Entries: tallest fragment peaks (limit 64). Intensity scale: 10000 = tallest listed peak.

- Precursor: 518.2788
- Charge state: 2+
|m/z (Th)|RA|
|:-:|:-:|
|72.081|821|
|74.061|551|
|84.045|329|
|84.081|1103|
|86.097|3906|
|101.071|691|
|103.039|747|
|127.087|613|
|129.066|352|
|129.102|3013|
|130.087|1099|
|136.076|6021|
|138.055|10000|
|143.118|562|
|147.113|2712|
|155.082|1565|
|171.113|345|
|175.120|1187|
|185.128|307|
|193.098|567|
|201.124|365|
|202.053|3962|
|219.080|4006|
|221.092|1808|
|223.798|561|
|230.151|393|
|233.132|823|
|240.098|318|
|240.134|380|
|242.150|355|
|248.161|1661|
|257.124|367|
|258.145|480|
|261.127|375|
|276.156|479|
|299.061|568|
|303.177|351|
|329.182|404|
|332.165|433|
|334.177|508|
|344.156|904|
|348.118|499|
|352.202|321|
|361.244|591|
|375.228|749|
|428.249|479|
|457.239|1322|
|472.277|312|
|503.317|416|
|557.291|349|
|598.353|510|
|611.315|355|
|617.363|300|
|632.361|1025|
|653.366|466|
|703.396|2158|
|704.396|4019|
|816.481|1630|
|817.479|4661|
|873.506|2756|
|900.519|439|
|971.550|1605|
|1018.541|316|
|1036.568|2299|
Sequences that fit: {"AM(+15.99)LSQQITK": 0.99}
Modified residues: oxidation on M2; Precursor mass error: +0.0 ppm; Explained intensity: 42%; Protein match: V-type proton ATPase subunit E (VMA4, P22203); Location: 69-77; Organism: Saccharomyces cerevisiae; Stretches of unproven order: A1-M2
Marked peaks:
74.06  imm. T
84.05  imm. Q-NH3
84.08  imm. K-NH3
86.10  imm. L/I
101.07  imm. Q
129.10  y1-H2O
130.09  y1-NH3
147.11  y1
155.08  b2-CH4SO
219.08  b2
230.15  y2-H2O
248.16  y2
329.18  int(LSQ)
332.17  b3
344.16  int(SQQ)
361.24  y3
457.24  int(LSQQ)
472.28  y4-NH3
611.32  b6-CH4SO
617.36  y5
704.40  y6
817.48  y7
900.52  y8-CH4SO

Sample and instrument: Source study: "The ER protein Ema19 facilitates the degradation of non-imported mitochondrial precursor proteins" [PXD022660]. Species in the dataset: Chlamydomonas reinhardtii and Saccharomyces cerevisiae. Experimental condition: material: cell lysate; medium: full medium with 2% glucose; extract: GFP-Trap co-immunoprecipitation, on-bead tryptic digest. Proteins were subjected to digestion with trypsin. Tandem mass spectra were obtained on Q Exactive HF. Fragment m/z values are singly charged equivalents where a charge could be assigned, and as recorded otherwise.